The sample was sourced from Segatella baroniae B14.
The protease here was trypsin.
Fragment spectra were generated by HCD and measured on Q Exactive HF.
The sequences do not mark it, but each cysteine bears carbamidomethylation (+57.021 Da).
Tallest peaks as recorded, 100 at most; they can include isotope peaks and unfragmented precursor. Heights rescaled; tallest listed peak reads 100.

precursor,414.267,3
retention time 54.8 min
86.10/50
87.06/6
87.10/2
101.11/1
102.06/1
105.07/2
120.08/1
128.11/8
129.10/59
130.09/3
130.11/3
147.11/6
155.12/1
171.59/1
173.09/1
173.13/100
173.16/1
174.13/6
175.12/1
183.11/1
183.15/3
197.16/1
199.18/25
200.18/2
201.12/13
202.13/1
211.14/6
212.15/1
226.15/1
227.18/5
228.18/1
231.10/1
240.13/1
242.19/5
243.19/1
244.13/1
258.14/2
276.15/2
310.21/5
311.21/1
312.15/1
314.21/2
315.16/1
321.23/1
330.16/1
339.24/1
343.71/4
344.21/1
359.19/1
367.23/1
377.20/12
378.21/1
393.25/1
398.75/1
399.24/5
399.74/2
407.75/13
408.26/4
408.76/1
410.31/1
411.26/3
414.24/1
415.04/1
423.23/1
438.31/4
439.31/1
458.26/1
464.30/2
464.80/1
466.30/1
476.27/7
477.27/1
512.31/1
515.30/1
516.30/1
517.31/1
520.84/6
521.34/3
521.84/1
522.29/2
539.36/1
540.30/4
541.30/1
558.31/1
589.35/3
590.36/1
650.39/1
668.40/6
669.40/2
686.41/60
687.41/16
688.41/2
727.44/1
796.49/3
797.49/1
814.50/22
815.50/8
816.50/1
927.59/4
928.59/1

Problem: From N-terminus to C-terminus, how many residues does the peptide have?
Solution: Residue count: 11.

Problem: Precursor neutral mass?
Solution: First m/z − 1.00728, then × 3: 1239.779 Da.

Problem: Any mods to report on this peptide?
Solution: Negative.

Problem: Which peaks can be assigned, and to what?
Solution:
- imm. L/I, 86.10
- imm. L/I M+1, 87.10
- imm. K, 101.11
- imm. E, 102.06
- y1-H2O, 129.10
- y1-NH3, 130.09
- y1-H2O M+1, 130.11
- y1, 147.11
- a2, 173.13
- a2 M+1, 174.13
- b2-H2O, 183.11
- PL-CO internal, 183.15
- II-CO internal, 199.18
- II-CO internal M+1, 200.18
- b2, 201.12
- b2 M+1, 202.13
- PL internal, 211.14
- PL internal M+1, 212.15
- KP internal, 226.15
- II internal, 227.18
- TE internal, 231.10
- IK internal, 242.19
- IK internal M+1, 243.19
- y2-H2O, 258.14
- y2, 276.15
- PLV internal, 310.21
- PLV internal M+1, 311.21
- VTE-H2O internal, 312.15
- b3, 314.21
- VTE internal, 330.16
- IKP internal, 339.24
- y6^2+, 343.71
- y6^2+ M+1, 344.21
- y3-H2O, 359.19
- y3, 377.20
- y3 M+1, 378.21
- y7-H2O^2+, 398.75
- y7-NH3^2+, 399.24
- y7-NH3^2+ M+1, 399.74
- y7^2+, 407.75
- y7^2+ M+1, 408.26
- y7^2+ M+2, 408.76
- PLVT internal, 411.26
- KPLV internal, 438.31
- KPLV internal M+1, 439.31
- y4-H2O, 458.26
- y8^2+, 464.30
- y8^2+ M+1, 464.80
- y4, 476.27
- y4 M+1, 477.27
- y9^2+, 520.84
- y9^2+ M+1, 521.34
- y9^2+ M+2, 521.84
- PLVTE internal, 540.30
- PLVTE internal M+1, 541.30
- y5, 589.35
- y5 M+1, 590.36
- y6-H2O, 668.40
- y6-H2O M+1, 669.40
- y6, 686.41
- y6 M+1, 687.41
- y6 M+2, 688.41
- y7-H2O, 796.49
- y7, 814.50
- y7 M+1, 815.50
- y7 M+2, 816.50
- y8, 927.59
- y8 M+1, 928.59

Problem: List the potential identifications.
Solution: SIIIKPLVTEK
Estimated confidence: almost certain

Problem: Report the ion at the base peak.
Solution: m/z 173.13 represents a2, namely the first 2 residues (SI), charge 1+, minus CO.

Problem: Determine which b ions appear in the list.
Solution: b2 and b3.